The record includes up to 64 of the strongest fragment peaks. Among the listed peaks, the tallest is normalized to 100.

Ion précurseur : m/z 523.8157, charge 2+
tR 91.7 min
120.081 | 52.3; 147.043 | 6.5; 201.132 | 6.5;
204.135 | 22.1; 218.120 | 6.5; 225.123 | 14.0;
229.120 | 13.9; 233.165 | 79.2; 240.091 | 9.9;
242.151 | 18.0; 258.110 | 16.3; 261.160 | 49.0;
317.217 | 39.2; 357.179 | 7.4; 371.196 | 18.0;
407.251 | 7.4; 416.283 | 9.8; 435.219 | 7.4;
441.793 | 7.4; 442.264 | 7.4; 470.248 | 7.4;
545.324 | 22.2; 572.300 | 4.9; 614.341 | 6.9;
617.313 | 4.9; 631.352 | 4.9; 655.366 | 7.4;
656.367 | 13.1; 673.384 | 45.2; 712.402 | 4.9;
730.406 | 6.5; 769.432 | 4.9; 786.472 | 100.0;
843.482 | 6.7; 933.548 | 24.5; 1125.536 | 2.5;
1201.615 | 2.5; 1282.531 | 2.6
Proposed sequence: LFLQEVLGK 0.99
Mods: none | Molecular formula: C50H83N11O13 | Calculated mass: 1045.6172 Da | Mass error: -0.3 ppm | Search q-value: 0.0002 | Residues the ladder does not order: G8-K9
What each peak is:
| m/z | ion |
|---|---|
| 204.135 | y2 |
| 317.217 | y3 |
| 416.283 | y4 |
| 545.324 | y5 |
| 673.384 | y6 |
| 786.472 | y7 |
| 933.548 | y8 |
| 261.160 | b2 |
| 631.352 | b5 |
| 730.406 | b6 |
| 843.482 | b7 |
| 655.366 | y6-H2O |
| 656.367 | y6-NH3 |
| 769.432 | y7-NH3 |
| 712.402 | b6-H2O |
| 233.165 | a2 |
| 242.151 | int LQ |
| 120.081 | immonium F |

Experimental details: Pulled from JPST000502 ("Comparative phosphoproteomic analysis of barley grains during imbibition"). enzyme=trypsin. Instrument | TripleTOF 5600.